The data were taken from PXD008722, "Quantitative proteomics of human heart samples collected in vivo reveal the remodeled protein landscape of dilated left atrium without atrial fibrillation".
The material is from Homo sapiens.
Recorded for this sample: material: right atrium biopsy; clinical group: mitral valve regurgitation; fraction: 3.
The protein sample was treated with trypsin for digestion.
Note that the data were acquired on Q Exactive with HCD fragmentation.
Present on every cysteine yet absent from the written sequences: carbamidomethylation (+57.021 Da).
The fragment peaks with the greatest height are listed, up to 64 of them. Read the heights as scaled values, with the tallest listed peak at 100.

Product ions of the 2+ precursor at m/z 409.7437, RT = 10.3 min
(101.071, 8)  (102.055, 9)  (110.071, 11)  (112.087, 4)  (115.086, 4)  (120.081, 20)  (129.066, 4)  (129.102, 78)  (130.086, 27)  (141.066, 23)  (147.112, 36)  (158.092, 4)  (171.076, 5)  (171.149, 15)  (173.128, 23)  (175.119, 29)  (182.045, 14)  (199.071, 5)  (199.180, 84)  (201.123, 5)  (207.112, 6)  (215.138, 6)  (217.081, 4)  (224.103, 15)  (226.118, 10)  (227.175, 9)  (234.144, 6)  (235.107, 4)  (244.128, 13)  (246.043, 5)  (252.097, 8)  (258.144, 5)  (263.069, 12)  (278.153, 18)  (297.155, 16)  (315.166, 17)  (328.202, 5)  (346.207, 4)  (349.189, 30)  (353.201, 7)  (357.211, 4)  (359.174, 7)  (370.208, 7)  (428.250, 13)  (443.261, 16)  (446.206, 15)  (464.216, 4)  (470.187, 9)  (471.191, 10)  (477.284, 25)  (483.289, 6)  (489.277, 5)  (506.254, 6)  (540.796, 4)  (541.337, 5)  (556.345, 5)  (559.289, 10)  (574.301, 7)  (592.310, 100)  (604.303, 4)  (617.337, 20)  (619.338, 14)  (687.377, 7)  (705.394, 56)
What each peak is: 147.112 y1+ +K, 278.153 y2+ +M, 349.189 y3+ +A, 477.284 y4+ +K, 592.310 y5+ +D, 705.394 y6+ +I, 353.201 y6++, 227.175 b2+ +LI, 541.337 b5+ +DKA, 129.102 y1-H2O+, 130.086 y1-NH3+, 574.301 y5-H2O+, 199.180 a2+, 244.128 int(DK), 315.166 int(DKA), 357.211 int(IDK), 428.250 int(IDKA), 446.206 int(DKAM)
Match: LIDKAMK (confidence 0.99)
Modified residues: none | Precursor mass error: -0.4 ppm | Observed mass: 817.473 Da | Order not fixed by the main ion series: none